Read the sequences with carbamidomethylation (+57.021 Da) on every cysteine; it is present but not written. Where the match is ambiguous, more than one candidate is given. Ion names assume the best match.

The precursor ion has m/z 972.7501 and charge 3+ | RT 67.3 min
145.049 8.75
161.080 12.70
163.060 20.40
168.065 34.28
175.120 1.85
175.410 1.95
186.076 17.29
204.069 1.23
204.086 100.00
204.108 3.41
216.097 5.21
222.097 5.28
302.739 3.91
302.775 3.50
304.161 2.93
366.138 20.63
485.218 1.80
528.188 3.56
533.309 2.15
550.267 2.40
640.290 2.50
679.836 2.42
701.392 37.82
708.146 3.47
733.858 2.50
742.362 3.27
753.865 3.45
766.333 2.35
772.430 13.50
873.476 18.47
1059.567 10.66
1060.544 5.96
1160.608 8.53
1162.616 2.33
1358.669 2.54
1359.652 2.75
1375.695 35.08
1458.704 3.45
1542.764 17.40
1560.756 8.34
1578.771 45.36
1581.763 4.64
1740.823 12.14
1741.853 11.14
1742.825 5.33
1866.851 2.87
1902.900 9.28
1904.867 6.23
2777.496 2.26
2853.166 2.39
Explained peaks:
m/z 175.120: y1+ +R
m/z 533.309: y5+
m/z 701.392: y7+ +PA
m/z 772.430: y8+ +A
m/z 873.476: y9+ +T
m/z 1059.567: y10+ +W
m/z 1160.608: y11+ +T
m/z 216.097: b2+ +NT
m/z 485.218: b4-H2O+
m/z 168.065: HexNAc-2H2O
m/z 186.076: HexNAc-H2O
m/z 204.086: HexNAc
m/z 366.138: HexHexNAc
m/z 528.188: Hex2HexNAc
m/z 1375.695: Y0+
m/z 1578.771: Y1+
Matches:
1. N[+1540.5285]TTWTAPAGTTVR [fairly high, 90%]
Elemental formula: C117H190N20O65 | Precursor error: +3.7 ppm

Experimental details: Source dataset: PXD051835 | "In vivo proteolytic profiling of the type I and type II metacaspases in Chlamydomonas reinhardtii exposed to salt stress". Taxonomy: Chlamydomonas reinhardtii. Experimental condition: material: cells; extract: N-terminal peptides enriched by strong cation exchange; mix: wild type (light label) and metacaspase mutant (heavy label). Digestion protease: trypsin. MS2 spectra: HCD, acquired on Q Exactive HF.